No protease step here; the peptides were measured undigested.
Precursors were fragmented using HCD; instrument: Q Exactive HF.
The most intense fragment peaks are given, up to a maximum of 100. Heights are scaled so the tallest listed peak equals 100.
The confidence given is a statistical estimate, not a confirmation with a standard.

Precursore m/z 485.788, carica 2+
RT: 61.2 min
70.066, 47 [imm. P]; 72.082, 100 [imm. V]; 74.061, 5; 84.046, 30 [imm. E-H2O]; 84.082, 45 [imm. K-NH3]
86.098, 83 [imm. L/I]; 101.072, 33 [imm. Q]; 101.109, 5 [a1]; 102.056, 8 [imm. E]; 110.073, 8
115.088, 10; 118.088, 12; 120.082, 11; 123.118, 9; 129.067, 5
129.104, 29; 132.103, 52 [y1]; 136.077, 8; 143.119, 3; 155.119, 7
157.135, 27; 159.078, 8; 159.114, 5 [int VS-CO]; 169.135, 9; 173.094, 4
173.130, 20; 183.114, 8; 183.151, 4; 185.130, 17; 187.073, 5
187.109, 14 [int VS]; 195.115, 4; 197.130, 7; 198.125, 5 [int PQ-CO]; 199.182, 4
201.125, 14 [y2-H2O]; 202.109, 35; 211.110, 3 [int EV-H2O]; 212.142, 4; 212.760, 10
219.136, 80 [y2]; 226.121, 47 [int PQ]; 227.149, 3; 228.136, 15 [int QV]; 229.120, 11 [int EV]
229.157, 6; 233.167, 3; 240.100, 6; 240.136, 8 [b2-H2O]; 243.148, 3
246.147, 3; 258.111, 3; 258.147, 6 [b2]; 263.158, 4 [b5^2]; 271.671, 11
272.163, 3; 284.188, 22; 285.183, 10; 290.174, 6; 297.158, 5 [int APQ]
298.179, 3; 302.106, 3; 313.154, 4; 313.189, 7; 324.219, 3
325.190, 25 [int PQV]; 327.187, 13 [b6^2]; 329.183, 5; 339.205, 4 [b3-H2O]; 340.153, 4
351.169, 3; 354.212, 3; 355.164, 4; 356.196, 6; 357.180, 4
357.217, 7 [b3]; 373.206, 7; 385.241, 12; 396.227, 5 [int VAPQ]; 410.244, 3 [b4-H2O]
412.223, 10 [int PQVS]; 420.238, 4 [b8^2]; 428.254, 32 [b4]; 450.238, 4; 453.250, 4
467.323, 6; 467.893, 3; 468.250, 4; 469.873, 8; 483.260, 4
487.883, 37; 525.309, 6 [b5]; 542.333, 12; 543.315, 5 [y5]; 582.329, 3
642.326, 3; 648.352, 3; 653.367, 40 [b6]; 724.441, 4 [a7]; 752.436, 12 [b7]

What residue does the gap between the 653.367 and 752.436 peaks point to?
With a residue mass of 99.068, valine (V) matches the gap of 99.069.

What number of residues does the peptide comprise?
The peptide has 9 residues.

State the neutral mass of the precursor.
Mass (neutral) 969.561 Da, computed as (m/z − 1.00728) × 2.

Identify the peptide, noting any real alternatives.
KEVAPQVSL, probability 99%

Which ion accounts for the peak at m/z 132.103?
m/z 132.103 is y1: the last residue (L), charge 1+.